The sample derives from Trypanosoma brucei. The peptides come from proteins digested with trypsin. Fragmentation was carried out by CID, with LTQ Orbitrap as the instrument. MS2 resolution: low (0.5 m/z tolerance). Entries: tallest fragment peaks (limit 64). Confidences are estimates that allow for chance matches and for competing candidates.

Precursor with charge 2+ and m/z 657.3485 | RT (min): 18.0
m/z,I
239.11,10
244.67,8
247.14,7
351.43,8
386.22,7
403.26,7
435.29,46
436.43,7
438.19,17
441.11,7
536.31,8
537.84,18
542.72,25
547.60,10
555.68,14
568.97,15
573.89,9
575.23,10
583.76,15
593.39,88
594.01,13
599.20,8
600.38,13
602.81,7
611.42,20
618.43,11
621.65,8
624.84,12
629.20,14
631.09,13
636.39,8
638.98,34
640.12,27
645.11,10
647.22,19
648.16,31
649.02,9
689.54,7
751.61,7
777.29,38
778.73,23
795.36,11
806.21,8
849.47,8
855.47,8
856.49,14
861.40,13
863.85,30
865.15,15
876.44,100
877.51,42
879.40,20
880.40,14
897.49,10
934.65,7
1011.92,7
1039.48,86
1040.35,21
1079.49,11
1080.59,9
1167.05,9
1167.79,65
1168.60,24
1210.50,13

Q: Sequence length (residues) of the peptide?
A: The peptide is 11 residues long.

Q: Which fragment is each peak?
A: 438.19 -> y3 | 879.40 -> y8 | 435.29 -> b3 | 777.29 -> b7 | 876.44 -> b8 | 1039.48 -> b9 | 1167.79 -> b10 | 861.40 -> y8-H2O | 536.31 -> a4 | 648.16 -> parent-H2O++ | 436.43 -> b3 iso1 | 877.51 -> b8 iso1 | 880.40 -> y8 iso1 | 1040.35 -> b9 iso1 | 1168.60 -> b10 iso1

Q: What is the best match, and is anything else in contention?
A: RYDEAAAVYKK (prob. 95%)

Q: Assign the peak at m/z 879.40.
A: Ion: y8. m/z: 879.40. Corresponds to the last 8 residues (EAAAVYKK), charge 1+.

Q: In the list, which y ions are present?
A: y3 and y8.

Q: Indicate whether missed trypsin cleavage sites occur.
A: No cut occurred after R1 and K10, so the count is 2.